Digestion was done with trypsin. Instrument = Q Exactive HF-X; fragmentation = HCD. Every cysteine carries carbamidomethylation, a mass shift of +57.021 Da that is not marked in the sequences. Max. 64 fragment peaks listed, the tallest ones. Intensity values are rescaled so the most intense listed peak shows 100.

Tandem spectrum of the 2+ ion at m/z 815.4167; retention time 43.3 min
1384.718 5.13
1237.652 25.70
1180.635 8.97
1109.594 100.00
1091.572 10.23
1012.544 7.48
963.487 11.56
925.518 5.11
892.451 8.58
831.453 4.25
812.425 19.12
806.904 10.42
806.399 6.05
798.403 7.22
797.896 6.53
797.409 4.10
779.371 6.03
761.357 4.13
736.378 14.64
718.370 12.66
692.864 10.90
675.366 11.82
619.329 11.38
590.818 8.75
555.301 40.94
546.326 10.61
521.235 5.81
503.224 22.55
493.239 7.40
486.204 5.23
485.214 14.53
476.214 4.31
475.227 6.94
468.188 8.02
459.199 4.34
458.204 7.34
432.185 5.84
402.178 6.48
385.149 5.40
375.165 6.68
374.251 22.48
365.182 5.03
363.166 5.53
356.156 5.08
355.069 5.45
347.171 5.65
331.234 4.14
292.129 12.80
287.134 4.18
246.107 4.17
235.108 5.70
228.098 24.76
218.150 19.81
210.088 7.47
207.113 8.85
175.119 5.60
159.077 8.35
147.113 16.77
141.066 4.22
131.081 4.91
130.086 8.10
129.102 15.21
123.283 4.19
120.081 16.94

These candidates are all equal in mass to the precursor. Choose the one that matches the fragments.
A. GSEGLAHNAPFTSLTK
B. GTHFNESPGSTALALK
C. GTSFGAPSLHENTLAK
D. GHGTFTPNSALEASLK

Result: C, GTSFGAPSLHENTLAK. The number of matched b and y ions is 1 for A, 4 for B, 20 for C and 2 for D.

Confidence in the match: secure, 99%
Matched peaks: 1109.594 -> y10 | 555.301 -> y10^2 | 1237.652 -> y12 | 228.098 -> b3-18 | 503.224 -> b6-18 | 218.150 -> y2 | 812.425 -> y7 | 120.081 -> F immonium | 147.113 -> y1 | 129.102 -> y1-18 | 736.378 -> y14^2 | 292.129 -> SFG internal | 675.366 -> y6 | 619.329 -> y12^2 | 692.864 -> y13^2 | 546.326 -> y5 | 806.904 -> parent-17^2 | 1180.635 -> y11 | 207.113 -> SF-28 internal | 590.818 -> y11^2 | 159.077 -> b2 | 130.086 -> y1-17 | 1012.544 -> y9 | 493.239 -> a6 | 375.165 -> b4-18 | 432.185 -> b5-18 | 521.235 -> b6 | 235.108 -> SF internal | 363.166 -> SFGA internal | 1384.718 -> y13 | 925.518 -> y8 | 131.081 -> a2 | 141.066 -> b2-18 | 246.107 -> b3 | 331.234 -> y3